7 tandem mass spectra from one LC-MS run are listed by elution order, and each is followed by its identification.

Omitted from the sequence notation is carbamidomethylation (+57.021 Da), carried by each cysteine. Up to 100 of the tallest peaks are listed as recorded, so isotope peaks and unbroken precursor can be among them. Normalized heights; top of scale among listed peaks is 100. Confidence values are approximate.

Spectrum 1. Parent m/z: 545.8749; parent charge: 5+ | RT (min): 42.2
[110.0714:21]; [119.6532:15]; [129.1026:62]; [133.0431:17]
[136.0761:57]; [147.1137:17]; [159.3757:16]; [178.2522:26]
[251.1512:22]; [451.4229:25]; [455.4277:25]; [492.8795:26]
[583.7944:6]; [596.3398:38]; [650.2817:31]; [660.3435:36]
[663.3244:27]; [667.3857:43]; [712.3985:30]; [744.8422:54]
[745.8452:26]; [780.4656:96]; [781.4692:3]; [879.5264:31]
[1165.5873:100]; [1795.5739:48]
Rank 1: ALKPGEALVQTEYCGVCHTDLHVK 0.90
Precursor error: +0.6 ppm
Species: Staphylococcus aureus
Identified fragments: 110.0714 -> immonium H | 129.1026 -> y1-H2O | 133.0431 -> immonium C(cam) | 136.0761 -> immonium Y | 147.1137 -> y1 | 251.1512 -> internal LH | 596.3398 -> b6 | 667.3857 -> b7 | 712.3985 -> y6 | 744.8422 -> y12++ | 780.4656 -> b8 | 781.4692 -> b8 M+1 | 879.5264 -> b9 | 1165.5873 -> y10

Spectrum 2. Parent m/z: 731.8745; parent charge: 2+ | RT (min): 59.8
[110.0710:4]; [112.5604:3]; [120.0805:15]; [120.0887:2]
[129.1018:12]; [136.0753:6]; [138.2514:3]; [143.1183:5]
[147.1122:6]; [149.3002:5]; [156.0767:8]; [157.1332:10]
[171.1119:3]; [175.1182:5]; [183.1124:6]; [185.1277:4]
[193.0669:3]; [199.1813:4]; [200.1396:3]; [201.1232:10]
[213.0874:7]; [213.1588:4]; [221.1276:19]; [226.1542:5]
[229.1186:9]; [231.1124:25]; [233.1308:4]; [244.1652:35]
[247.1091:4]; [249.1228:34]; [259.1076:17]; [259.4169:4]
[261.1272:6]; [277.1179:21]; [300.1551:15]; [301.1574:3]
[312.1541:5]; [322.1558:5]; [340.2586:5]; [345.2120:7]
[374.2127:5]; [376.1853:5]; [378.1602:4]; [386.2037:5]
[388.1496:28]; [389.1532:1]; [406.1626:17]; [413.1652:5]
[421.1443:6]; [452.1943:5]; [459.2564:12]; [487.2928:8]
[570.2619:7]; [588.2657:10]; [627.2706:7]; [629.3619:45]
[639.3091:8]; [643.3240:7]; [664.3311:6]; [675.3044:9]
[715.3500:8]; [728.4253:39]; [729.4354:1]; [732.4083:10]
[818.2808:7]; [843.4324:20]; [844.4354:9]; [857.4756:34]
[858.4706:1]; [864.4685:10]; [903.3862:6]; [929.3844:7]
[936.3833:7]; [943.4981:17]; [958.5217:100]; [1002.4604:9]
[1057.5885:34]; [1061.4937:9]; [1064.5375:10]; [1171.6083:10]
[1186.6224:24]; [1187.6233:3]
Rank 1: EFEVTEVGINTPK 0.99
Precursor error: -0.5 ppm
Species: Staphylococcus aureus
Identified fragments: 120.0805 -> immonium F | 129.1018 -> y1-H2O | 143.1183 -> internal GI-CO | 147.1122 -> y1 | 171.1119 -> internal GI | 183.1124 -> internal VT-H2O | 201.1232 -> internal VT | 226.1542 -> y2-H2O | 229.1186 -> internal EV | 244.1652 -> y2 | 249.1228 -> a2 | 259.1076 -> b2-H2O | 277.1179 -> b2 | 345.2120 -> y3 | 376.1853 -> internal FEV | 378.1602 -> a3 | 386.2037 -> internal GINT | 388.1496 -> b3-H2O | 389.1532 -> b3-H2O M+1 | 406.1626 -> b3 | 459.2564 -> y4 | 588.2657 -> b5-H2O | 629.3619 -> y6 | 728.4253 -> y7 | 729.4354 -> y7 M+1 | 857.4756 -> y8 | 958.5217 -> y9 | 1057.5885 -> y10 | 1186.6224 -> y11 | 1187.6233 -> y11 M+1

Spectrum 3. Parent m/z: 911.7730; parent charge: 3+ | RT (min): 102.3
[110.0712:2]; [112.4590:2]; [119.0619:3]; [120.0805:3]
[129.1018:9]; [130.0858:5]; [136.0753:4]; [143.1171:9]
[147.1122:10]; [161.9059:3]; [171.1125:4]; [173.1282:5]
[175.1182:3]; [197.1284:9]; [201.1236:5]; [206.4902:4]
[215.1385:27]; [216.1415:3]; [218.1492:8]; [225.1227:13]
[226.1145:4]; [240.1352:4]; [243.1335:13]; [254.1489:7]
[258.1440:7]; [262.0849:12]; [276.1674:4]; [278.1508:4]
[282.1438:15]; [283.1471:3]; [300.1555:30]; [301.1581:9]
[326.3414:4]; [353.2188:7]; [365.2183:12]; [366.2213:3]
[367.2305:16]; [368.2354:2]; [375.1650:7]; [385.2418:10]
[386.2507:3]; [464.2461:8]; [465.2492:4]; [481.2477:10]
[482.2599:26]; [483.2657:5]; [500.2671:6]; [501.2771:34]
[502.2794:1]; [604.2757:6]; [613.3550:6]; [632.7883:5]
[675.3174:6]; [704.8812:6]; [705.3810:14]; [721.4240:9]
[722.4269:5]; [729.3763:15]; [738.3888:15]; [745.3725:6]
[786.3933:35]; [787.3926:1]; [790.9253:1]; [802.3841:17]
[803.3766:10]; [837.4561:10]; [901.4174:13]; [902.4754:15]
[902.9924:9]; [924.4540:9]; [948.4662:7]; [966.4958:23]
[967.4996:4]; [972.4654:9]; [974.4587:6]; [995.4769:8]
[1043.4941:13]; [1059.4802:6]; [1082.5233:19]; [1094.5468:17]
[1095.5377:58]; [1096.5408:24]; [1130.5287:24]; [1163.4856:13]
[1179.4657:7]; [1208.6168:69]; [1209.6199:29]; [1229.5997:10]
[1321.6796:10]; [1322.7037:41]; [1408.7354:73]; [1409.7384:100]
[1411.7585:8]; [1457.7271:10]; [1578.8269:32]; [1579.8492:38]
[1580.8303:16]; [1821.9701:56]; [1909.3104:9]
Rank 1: NM[+15.9949]ITGAAQM[+15.9949]DGGILVVSAADGPMPQTR 0.99
Precursor error: +1.5 ppm
Species: Staphylococcus aureus
Identified fragments: 175.1182 -> y1 | 262.0849 -> b2 | 276.1674 -> y2 | 375.1650 -> b3 | 483.2657 -> y4-H2O | 501.2771 -> y4 | 502.2794 -> y4 M+1 | 604.2757 -> b6 | 675.3174 -> b7 | 729.3763 -> y6 | 786.3933 -> y7 | 787.3926 -> y7 M+1 | 803.3766 -> b8 | 901.4174 -> y8 | 972.4654 -> y9 | 1043.4941 -> y10 | 1130.5287 -> y11 | 1179.4657 -> b12 | 1229.5997 -> y12

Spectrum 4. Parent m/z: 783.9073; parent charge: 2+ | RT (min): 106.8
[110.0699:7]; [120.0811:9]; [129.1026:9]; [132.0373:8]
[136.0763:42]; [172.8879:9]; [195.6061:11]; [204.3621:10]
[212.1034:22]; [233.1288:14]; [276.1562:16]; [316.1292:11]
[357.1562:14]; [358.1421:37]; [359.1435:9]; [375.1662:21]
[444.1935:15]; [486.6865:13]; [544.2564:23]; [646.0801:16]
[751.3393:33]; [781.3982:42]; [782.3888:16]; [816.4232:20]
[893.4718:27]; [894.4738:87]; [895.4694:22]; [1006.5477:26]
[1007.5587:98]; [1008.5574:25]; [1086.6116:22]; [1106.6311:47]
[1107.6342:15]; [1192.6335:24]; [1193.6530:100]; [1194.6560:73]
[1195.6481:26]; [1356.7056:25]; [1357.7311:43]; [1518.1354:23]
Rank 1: NPYSVILFDEIEK 0.90
Precursor error: +1.5 ppm
Species: Staphylococcus aureus
Identified fragments: 120.0811 -> immonium F | 129.1026 -> y1-H2O | 136.0763 -> immonium Y | 212.1034 -> b2 | 276.1562 -> y2 | 357.1562 -> b3-H2O | 358.1421 -> b3-NH3 | 359.1435 -> b3-NH3 M+1 | 375.1662 -> b3 | 444.1935 -> b4-H2O | 893.4718 -> y7 | 1006.5477 -> y8

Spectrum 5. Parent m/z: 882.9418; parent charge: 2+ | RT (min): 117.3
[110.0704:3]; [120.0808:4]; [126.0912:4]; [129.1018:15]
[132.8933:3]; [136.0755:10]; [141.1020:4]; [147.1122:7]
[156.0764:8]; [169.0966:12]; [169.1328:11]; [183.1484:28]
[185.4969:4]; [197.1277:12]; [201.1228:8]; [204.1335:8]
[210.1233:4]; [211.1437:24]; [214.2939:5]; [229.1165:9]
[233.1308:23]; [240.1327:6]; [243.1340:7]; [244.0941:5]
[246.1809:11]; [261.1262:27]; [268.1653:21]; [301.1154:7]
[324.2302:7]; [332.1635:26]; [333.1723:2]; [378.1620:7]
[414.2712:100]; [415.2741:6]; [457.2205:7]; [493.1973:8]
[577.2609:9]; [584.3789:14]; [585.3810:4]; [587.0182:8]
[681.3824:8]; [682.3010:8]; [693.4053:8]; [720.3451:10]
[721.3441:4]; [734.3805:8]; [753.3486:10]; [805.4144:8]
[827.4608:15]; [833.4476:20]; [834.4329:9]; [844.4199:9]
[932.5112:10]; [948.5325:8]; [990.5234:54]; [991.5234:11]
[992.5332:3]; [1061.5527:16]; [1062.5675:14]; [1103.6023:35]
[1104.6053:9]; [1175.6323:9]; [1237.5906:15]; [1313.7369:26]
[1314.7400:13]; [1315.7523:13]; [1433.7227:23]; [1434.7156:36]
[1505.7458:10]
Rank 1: M[+15.9949]IAPVLEELAADYEGK 0.99
Precursor error: +2.2 ppm
Identified fragments: 129.1018 -> y1-H2O | 136.0755 -> immonium Y | 147.1122 -> y1 | 197.1277 -> b2-CH4SO | 204.1335 -> y2 | 233.1308 -> a2 | 261.1262 -> b2 | 268.1653 -> b3-CH4SO | 332.1635 -> b3 | 333.1723 -> y3 | 682.3010 -> y6 | 948.5325 -> b9-CH4SO | 1237.5906 -> y11 | 1433.7227 -> y13 | 1434.7156 -> y13 M+1
Further peaks fit a co-eluting peptide: VKDYVDIVEIGTPIIYNEGLPAVK/3 at m/z 882.49, with 246.1809 -> y2 | 414.2712 -> y4 | 584.3789 -> y6 | 827.4608 -> y8 | 932.5112 -> b8 | 990.5234 -> y9 | 1061.5527 -> b9 | 1103.6023 -> y10 | 1313.7369 -> y12

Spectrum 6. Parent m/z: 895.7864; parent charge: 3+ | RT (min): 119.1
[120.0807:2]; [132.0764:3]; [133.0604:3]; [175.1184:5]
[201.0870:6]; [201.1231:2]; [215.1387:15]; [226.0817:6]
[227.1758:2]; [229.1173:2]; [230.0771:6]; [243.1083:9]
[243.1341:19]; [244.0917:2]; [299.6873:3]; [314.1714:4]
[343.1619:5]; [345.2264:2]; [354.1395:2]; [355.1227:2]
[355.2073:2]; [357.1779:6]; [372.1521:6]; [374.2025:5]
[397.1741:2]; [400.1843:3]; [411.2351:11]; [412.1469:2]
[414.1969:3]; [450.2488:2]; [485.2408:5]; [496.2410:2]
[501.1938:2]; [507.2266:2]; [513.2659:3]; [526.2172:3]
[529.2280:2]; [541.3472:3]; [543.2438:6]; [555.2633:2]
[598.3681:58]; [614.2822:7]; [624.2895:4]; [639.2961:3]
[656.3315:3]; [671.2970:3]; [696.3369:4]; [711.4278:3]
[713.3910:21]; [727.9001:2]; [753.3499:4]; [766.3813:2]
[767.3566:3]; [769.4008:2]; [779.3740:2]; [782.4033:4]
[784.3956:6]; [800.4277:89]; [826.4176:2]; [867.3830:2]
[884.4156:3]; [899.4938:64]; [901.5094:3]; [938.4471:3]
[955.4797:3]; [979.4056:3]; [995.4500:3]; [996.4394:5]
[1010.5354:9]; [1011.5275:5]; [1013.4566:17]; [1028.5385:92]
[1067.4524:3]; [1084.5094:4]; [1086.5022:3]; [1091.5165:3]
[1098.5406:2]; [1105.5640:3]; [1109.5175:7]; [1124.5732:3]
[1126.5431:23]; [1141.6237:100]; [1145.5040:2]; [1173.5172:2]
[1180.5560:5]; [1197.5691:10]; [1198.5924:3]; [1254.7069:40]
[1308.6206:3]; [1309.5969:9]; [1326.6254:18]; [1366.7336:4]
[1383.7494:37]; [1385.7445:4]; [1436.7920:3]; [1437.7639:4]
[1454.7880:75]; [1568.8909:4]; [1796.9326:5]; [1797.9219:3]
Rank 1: IENQEGIDNIAEILEVSDGLMVARG 0.90
Precursor error: +1.7 ppm
Species: Staphylococcus aureus
Identified fragments: 215.1387 -> a2 | 243.1341 -> b2 | 357.1779 -> b3 | 485.2408 -> b4 | 614.2822 -> b5 | 671.2970 -> b6 | 766.3813 -> b7-H2O | 767.3566 -> b7-NH3 | 784.3956 -> b7 | 995.4500 -> b9-H2O | 996.4394 -> b9-NH3 | 1013.4566 -> b9 | 1098.5406 -> a10 | 1109.5175 -> b10-NH3 | 1126.5431 -> b10 | 1180.5560 -> b11-NH3 | 1197.5691 -> b11 | 1308.6206 -> b12-H2O | 1309.5969 -> b12-NH3 | 1326.6254 -> b12

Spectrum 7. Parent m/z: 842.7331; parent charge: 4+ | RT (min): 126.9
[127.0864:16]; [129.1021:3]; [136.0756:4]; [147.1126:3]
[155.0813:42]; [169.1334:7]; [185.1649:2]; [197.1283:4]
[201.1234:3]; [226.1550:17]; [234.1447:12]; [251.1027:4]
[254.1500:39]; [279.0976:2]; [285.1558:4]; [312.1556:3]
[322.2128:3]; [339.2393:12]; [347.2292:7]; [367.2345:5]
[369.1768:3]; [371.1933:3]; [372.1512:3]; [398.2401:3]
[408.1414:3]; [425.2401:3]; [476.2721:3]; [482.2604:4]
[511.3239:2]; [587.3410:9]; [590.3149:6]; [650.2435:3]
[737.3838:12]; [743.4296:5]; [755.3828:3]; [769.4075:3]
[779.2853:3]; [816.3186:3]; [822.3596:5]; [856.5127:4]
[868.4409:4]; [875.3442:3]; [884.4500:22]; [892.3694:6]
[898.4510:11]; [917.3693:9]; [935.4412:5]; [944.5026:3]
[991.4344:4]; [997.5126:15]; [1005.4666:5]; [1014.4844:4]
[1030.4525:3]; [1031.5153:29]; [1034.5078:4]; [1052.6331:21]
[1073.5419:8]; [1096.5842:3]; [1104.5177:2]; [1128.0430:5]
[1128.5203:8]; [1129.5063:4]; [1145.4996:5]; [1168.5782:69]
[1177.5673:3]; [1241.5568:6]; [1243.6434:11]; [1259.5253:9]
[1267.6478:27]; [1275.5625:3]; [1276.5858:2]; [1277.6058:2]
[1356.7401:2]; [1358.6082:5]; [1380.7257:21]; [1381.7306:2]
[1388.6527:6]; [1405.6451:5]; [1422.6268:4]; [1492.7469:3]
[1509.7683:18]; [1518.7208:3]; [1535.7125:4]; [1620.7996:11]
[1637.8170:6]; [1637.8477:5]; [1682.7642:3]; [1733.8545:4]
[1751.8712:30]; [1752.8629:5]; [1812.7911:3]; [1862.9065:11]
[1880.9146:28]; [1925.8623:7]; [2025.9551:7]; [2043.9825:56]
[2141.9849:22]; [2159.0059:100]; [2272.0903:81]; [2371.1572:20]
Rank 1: GINIIIAGAGGAAHLPGM[+15.9949]VASLTTLPVIGVPIETK 0.90
Precursor error: +2.5 ppm
Species: Staphylococcus aureus
Identified fragments: 129.1021 -> y1-H2O | 147.1126 -> y1 | 285.1558 -> b3 | 398.2401 -> b4 | 511.3239 -> b5 | 587.3410 -> y5 | 743.4296 -> y7 | 856.5127 -> y8 | 944.5026 -> b21++ | 1052.6331 -> y10
Further peaks fit a co-eluting peptide: GPVIDYENQELVHFFFNELSK/3 at m/z 842.41, with 155.0813 -> b2 | 234.1447 -> y2 | 254.1500 -> b3 | 347.2292 -> y3 | 367.2345 -> b4 | 476.2721 -> y4 | 482.2604 -> b5 | 590.3149 -> y5 | 737.3838 -> y6 | 884.4500 -> y7 | 1031.5153 -> y8 | 1168.5782 -> y9 | 1267.6478 -> y10 | 1380.7257 -> y11 | 1509.7683 -> y12 | 1751.8712 -> y14 | 1880.9146 -> y15 | 2043.9825 -> y16 | 2159.0059 -> y17 | 2272.0903 -> y18 | 2371.1572 -> y19

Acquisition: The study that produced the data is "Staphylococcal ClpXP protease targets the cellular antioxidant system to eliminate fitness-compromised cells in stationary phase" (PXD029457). The sample derives from Staphylococcus aureus. Peptides were produced with trypsin as the protease. Instrument: Orbitrap Fusion Lumos.